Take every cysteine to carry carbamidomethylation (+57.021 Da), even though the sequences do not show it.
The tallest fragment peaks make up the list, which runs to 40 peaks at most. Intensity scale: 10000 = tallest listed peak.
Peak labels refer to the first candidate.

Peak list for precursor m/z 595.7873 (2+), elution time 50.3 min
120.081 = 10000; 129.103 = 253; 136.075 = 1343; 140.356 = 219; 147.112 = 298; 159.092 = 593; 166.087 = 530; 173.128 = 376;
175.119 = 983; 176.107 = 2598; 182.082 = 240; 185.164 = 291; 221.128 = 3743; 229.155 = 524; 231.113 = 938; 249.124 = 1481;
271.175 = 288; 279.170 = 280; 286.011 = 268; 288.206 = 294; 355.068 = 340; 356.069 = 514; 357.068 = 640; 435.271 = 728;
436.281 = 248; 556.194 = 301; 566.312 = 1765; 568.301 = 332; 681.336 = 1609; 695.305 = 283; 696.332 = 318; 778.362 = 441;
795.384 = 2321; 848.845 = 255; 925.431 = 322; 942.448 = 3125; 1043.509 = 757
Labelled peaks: y1 (175.12) | y2 (288.21) | y3 (435.27) | y4 (566.31) | y5 (681.34) | y6 (795.38) | y7 (942.45) | y8 (1043.51) | b2 (249.12) | y2-NH3 (271.18) | y6-NH3 (778.36) | y7-NH3 (925.43) | b2-H2O (231.11) | a2 (221.13) | immonium F (120.08)
Ranking:
- FTFNDMFIR (confident)
Modified residues: none; Error: +0.9 ppm; Backbone bonds with an ion: 8 of 8; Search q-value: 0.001; Source protein: Maltase-glucoamylase (MGAM, O43451); Position in protein: 2009-2017; Organism: Homo sapiens; Termini: one end was not made by the enzyme

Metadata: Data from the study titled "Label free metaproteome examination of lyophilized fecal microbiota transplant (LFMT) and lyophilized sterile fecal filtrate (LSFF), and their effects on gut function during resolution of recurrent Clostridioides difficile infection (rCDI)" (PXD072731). The sample originates from Homo sapiens. The sample was digested using trypsin. Peptides were fragmented with HCD and the spectra were recorded on Orbitrap Exploris 480.